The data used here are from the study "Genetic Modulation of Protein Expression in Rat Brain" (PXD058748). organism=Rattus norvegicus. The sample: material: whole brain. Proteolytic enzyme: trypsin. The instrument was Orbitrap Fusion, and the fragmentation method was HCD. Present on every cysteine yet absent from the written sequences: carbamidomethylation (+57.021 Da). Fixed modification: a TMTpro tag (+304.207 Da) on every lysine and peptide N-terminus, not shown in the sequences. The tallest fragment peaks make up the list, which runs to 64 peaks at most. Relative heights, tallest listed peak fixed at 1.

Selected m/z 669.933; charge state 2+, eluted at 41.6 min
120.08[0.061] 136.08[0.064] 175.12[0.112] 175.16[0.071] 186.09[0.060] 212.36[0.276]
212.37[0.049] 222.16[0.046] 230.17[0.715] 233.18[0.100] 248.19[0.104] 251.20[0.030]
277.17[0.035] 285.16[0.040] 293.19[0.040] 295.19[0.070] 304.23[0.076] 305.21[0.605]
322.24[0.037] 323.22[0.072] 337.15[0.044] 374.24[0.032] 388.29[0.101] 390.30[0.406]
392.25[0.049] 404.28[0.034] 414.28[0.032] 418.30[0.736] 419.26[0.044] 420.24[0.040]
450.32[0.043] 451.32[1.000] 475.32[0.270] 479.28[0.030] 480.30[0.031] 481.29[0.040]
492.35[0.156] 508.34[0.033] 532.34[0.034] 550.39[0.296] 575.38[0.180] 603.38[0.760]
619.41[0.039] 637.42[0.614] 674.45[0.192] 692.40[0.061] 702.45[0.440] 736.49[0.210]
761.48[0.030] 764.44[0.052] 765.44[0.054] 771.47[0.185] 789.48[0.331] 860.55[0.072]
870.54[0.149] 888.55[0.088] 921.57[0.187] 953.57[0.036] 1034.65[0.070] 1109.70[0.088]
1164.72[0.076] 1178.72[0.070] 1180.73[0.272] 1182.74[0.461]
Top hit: LGQVSVK
Certainty: fair
Other contenders: IGQVSVK - speculative
The sequence fits with Ile and with Leu.
Precursor neutral mass: 1337.851 Da
Peaks accounted for for the leading candidate: 451.32 [y1], 550.39 [y2], 637.42 [y3], 736.49 [y4], 921.57 [y6], 418.30 [b1], 475.32 [b2], 603.38 [b3], 702.45 [b4], 789.48 [b5], 888.55 [b6], 619.41 [y3-H2O], 771.47 [b5-H2O], 870.54 [b6-H2O], 390.30 [a1], 575.38 [a3], 674.45 [a4], 761.48 [a5], 860.55 [a6], 186.09 [internal GQ], 285.16 [internal GQV], 305.21 [tag ion]